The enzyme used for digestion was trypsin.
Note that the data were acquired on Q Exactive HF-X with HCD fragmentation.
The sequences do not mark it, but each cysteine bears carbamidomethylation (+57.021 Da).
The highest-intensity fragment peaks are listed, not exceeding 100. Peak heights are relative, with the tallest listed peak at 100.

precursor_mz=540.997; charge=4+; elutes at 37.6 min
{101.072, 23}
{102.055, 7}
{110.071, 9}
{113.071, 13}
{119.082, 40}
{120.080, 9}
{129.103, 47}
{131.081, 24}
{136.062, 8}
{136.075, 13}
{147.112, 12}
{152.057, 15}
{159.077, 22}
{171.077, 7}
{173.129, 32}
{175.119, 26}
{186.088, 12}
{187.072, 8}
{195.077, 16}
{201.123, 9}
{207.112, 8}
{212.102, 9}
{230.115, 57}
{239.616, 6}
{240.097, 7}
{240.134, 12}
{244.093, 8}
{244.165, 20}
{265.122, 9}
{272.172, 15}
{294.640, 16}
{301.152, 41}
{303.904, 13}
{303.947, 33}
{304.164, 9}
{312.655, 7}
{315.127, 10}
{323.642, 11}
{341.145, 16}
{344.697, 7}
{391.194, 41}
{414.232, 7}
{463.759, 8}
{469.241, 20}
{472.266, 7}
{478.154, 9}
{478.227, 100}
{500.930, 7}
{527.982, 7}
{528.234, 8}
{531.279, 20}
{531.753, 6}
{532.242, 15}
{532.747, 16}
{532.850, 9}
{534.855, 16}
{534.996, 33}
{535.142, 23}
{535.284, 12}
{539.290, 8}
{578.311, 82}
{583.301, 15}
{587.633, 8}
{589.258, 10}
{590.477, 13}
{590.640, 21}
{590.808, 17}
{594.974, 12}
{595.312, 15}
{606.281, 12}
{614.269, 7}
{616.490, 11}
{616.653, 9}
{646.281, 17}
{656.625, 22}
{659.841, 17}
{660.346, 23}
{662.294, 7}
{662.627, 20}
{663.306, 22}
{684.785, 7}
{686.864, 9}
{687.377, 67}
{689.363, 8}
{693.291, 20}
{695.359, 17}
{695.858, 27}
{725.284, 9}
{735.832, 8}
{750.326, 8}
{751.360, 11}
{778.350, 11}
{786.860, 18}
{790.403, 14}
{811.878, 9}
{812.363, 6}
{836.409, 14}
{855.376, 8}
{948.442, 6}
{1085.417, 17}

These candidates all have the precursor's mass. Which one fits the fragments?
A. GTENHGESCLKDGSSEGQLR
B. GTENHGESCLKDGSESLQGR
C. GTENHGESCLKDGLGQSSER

Select C (GTENHGESCLKDGLGQSSER).

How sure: 99%
Fragment annotation: y1 +R = 175.119 | y2 +E = 304.164 | y3 +S = 391.194 | y4 +S = 478.227 | y4++ = 239.616 | y5 +Q = 606.281 | y6 +G = 663.306 | y9 +DGL = 948.442 | y11++ +LK = 595.312 | y15++ = 811.878 | b2 +GT = 159.077 | b7 = 725.284 | b13++ = 693.291 | b15++ +LG = 778.350 | y5-NH3 = 589.258 | y5-H2O++ = 294.640 | y6-NH3 = 646.281 | y6-NH3++ = 323.642 | b13-NH3++ = 684.785 | a2 = 131.081 | internal-KDG = 301.152 | internal-LKDG = 414.232 | immonium Q = 101.072 | immonium E = 102.055 | immonium H = 110.071